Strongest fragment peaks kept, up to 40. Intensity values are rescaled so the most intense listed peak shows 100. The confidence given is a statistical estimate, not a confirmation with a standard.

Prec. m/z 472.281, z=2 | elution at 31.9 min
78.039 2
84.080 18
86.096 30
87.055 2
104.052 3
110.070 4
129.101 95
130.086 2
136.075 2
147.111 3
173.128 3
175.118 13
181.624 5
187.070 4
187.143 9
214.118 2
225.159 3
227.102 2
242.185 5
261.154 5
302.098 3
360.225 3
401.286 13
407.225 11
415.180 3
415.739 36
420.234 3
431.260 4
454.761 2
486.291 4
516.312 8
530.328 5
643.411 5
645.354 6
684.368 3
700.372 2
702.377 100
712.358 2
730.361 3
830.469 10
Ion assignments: [(175.118, "y1"), (401.286, "y3"), (516.312, "y4"), (645.354, "y5"), (702.377, "y6"), (830.469, "y7"), (415.739, "y7++"), (242.185, "b2"), (684.368, "y6-H2O"), (407.225, "y7-NH3++"), (225.159, "b2-NH3"), (187.070, "int. GE"), (302.098, "int. GED"), (415.180, "int. GEDL"), (84.080, "Imm-K-NH3"), (86.096, "Imm-L/I")]
Peptide candidates:
1) LKGEDLIR	0.99
Modified residues: none; Monoisotopic mass: 942.5498 Da; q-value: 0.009; Precursor neutral mass: 942.547 Da; Order taken from the database: none

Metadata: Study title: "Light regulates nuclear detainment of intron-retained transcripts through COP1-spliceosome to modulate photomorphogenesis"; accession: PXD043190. The biological material was derived from Arabidopsis thaliana. Experimental condition: genotype: DCS2 overexpression (YFP tag); treatment: immunoprecipitation bait DCS2 (YFP tag). For digestion, trypsin was used. The spectra come from Orbitrap Fusion, and fragmentation was by HCD.